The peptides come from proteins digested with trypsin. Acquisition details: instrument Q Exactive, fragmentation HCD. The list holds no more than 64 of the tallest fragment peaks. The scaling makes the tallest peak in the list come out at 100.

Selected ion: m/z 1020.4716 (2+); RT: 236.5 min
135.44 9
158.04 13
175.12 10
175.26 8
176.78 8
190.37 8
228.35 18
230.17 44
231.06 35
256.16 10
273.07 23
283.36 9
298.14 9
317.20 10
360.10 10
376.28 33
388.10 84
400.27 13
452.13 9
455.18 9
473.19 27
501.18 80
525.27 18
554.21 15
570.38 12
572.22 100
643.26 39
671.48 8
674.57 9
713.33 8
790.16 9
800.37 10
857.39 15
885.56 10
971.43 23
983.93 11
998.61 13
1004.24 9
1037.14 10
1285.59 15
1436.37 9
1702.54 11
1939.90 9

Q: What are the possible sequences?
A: [Acetyl]-DDDIAALVVDNGSGMC[Methylthio]K[TMT6plex]
Match probability: 99%
Other candidates: nothing close

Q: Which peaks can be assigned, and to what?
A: 158.04 b1 | 230.17 tag ion | 231.06 int. DD | 256.16 int. IAA | 273.07 b2 | 360.10 a3 | 376.28 y1 | 388.10 b3 | 473.19 a4 | 501.18 b4 | 525.27 y2 | 554.21 b5-18 | 572.22 b5 | 643.26 b6 | 713.33 y4 | 800.37 y5 | 857.39 y6 | 971.43 y7

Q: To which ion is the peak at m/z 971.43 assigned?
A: Assignment for m/z 971.43: y7, i.e. the last 7 residues (NGSGMCK), charge 1+.